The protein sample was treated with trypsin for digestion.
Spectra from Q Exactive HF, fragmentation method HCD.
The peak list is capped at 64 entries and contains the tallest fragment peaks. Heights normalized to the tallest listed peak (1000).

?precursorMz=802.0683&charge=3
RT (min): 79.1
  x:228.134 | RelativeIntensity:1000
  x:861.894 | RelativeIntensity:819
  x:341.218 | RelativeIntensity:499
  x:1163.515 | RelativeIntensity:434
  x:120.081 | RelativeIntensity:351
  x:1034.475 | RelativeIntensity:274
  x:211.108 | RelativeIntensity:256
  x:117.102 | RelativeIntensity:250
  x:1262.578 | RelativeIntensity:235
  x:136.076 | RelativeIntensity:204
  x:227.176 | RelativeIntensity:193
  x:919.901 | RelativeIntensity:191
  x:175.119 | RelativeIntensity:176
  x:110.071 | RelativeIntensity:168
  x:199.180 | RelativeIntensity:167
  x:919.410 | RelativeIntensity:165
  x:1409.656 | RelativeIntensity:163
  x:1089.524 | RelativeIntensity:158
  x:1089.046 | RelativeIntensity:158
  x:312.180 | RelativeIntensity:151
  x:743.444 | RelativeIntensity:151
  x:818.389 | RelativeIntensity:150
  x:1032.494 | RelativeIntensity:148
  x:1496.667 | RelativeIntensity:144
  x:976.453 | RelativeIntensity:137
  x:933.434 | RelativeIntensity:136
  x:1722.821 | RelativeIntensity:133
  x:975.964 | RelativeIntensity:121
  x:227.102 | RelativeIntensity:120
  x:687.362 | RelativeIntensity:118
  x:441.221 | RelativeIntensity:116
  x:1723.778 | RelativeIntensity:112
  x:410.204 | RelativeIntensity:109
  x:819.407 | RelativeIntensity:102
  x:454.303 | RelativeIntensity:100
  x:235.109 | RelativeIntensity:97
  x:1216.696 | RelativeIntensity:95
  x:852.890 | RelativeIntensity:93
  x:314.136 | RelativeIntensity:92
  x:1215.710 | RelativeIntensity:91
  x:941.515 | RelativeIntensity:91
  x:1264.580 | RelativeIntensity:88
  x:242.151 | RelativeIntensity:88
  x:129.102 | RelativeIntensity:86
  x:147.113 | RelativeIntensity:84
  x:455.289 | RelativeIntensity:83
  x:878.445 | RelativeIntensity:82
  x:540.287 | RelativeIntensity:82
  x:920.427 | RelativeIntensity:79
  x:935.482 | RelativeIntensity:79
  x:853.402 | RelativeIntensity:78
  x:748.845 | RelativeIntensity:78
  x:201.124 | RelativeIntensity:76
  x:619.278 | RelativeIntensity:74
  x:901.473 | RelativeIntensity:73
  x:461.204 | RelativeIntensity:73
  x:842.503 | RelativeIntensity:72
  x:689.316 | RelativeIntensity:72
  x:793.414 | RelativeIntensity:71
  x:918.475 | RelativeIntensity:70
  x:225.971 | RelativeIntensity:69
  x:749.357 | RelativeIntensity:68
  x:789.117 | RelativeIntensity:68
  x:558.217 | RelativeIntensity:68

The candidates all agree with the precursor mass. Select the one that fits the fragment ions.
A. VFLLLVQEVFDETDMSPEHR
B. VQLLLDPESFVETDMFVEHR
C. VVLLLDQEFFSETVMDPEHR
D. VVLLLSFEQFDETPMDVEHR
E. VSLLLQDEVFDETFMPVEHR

The peptide is VQLLLDPESFVETDMFVEHR (B).

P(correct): 99%
Matched peaks: 110.071 is immonium H, 120.081 is immonium F, 175.119 is y1+, 199.180 is int. LL-CO, 211.108 is b2-NH3+, 227.102 is int. PE, 227.176 is int. LL, 228.134 is b2+, 235.109 is int. SF, 242.151 is int. QL, 312.180 is y2+, 314.136 is int. PES, 341.218 is b3+, 441.221 is y3+, 454.303 is b4+, 455.289 is int. LLLD, 461.204 is int. PESF, 540.287 is y4+, 687.362 is y5+, 689.316 is int. PESFVE, 748.845 is y12++, 818.389 is y6+, 852.890 is y14-H2O++, 861.894 is y14++, 919.410 is y15++, 933.434 is y7+, 1032.494 is y17++, 1034.475 is y8+, 1089.046 is y18++, 1163.515 is y9+, 1262.578 is y10+, 1409.656 is y11+